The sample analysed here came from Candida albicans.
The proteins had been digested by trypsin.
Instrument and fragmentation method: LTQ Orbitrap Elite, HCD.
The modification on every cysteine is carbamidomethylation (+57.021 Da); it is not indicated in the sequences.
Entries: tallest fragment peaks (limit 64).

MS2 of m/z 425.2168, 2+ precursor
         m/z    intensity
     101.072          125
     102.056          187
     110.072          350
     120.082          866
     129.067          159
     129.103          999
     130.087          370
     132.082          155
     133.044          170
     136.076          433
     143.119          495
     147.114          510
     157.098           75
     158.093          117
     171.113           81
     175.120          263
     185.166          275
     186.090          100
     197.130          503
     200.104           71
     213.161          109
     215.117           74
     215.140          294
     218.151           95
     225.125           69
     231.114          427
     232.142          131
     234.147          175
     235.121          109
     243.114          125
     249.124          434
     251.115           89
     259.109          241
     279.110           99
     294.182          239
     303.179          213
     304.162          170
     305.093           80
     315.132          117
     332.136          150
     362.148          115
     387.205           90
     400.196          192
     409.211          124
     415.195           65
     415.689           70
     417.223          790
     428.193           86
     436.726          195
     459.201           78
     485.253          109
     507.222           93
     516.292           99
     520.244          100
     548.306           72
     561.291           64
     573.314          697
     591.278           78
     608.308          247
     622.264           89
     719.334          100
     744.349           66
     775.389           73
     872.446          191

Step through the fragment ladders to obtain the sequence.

Charge 2+ and m/z 425.2168 put the neutral mass of the precursor at 848.419 Da.

y series, read from the C-terminus, starting from water plus a proton (19.018):
y1 175.120: +156.102 = R
y2 232.142: +57.022 = G
y3 303.179: +71.037 = A
y4 417.223: +114.044 = N
y5 516.292: +99.069 = V
y6 573.314: +57.022 = G
Step from the final y ion to the whole peptide (MH+): 276.11 = tentatively E + F, order unknown

The steps fix [gap 276.11]GVNAGR, where a mass stands for residues that they leave open.

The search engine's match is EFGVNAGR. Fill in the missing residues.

- EF: calculated 276.111, observed 276.11
The peptide's calculated mass is 848.414 Da.

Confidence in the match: 99%
Peak assignments:
* 120.082 = imm(F)
* 417.223 = y4+
* 573.314 = y6+
* 249.124 = a2+
* 175.120 = y1+
* 259.109 = b2-H2O+
* 303.179 = y3+
* 400.196 = y4-NH3+
* 102.056 = a1+
* 232.142 = y2+
* 158.093 = y1-NH3+
* 516.292 = y5+
* 215.117 = y2-NH3+